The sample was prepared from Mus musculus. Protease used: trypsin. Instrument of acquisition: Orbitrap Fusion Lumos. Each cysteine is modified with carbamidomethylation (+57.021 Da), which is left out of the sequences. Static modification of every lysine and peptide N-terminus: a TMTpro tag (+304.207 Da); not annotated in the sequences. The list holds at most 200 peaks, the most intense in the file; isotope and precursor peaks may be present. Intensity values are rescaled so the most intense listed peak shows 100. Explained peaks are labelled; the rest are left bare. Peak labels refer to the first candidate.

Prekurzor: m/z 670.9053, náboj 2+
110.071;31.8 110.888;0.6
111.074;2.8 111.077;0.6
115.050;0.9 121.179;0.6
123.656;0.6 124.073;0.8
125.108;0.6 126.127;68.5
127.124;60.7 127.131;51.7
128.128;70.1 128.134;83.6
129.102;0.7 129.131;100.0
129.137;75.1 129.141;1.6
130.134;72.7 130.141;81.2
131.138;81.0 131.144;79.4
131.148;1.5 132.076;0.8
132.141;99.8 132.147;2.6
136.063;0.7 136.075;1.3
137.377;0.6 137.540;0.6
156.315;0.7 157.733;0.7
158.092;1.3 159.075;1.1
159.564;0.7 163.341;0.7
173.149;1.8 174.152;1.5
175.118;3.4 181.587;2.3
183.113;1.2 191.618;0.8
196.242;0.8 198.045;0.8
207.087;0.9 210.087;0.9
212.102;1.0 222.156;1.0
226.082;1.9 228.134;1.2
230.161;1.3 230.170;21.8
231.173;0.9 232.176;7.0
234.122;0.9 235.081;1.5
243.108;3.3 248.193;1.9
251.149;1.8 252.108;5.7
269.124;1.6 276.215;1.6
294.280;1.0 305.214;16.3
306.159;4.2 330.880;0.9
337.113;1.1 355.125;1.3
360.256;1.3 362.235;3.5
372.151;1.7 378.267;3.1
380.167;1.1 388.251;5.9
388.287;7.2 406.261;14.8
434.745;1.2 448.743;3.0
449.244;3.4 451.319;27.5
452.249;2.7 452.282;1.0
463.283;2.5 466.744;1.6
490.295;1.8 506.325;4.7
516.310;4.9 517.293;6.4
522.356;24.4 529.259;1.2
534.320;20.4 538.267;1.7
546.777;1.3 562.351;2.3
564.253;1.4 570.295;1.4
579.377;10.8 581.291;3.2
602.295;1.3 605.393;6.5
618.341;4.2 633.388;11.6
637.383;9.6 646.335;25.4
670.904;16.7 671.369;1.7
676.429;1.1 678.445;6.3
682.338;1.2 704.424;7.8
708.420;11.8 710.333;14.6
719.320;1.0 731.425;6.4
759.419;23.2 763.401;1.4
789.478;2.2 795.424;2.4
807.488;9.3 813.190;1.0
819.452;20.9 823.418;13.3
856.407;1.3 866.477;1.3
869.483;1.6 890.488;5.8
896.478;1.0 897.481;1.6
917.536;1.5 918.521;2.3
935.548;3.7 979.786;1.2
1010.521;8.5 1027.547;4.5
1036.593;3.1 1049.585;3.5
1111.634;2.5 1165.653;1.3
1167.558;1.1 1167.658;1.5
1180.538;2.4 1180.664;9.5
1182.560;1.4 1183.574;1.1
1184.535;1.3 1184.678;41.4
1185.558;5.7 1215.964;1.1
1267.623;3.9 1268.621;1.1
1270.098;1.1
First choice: unassigned
Measured neutral mass: 1339.796 Da